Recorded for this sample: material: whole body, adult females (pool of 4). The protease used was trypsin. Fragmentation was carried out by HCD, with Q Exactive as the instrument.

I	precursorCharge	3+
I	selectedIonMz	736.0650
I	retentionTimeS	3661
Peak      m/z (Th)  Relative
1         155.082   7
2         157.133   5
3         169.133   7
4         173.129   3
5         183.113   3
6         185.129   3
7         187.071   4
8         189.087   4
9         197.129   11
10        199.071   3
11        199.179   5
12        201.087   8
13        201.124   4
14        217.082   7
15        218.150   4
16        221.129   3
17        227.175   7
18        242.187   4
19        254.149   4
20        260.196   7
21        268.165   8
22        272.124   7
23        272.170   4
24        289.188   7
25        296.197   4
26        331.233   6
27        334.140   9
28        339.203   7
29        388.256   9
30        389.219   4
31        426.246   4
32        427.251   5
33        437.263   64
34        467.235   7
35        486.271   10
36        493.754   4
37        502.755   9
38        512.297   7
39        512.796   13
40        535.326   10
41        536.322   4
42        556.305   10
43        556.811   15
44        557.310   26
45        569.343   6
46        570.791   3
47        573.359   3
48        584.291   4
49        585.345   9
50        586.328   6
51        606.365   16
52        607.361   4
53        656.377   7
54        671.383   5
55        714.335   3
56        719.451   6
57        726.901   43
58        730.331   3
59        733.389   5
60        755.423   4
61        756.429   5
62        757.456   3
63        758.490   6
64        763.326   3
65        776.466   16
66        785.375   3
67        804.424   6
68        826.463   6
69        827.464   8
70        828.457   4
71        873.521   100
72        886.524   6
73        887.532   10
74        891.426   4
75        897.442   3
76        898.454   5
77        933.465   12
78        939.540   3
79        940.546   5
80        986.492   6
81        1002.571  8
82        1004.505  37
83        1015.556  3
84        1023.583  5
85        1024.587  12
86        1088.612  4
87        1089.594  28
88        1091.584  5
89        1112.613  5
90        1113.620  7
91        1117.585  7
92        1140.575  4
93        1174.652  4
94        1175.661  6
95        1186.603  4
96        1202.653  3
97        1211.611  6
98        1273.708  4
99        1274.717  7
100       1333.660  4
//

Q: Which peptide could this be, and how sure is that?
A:
1. IKDQTFAEAISEPGLAFVAAK, very high

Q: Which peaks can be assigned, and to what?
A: 218.150 y2+, 289.188 y3+, 388.256 y4+, 535.326 y5+, 268.165 y5++, 606.365 y6+, 719.451 y7+, 776.466 y8+, 873.521 y9+, 437.263 y9++, 1002.571 y10+, 1089.594 y11+, 1273.708 y13+, 242.187 b2+, 586.328 b5+, 733.389 b6+, 804.424 b7+, 933.465 b8+, 467.235 b8++, 1004.505 b9+, 502.755 b9++, 1117.585 b10+, 1333.660 b12+, 201.124 y2-NH3+, 339.203 b3-H2O+, 986.492 b9-H2O+, 493.754 b9-H2O++, 1186.603 b11-H2O+, 155.082 internal PG, 157.133 internal AI-CO, 185.129 internal AI, 189.087 internal SE-CO, 199.071 internal SE-H2O, 201.087 internal AE, 217.082 internal SE, 272.124 internal AEA, 389.219 internal GLAF, 486.271 internal PGLAF

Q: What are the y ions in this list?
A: y2, y3, y4, y5, y6, y7, y8, y9, y10, y11 and y13.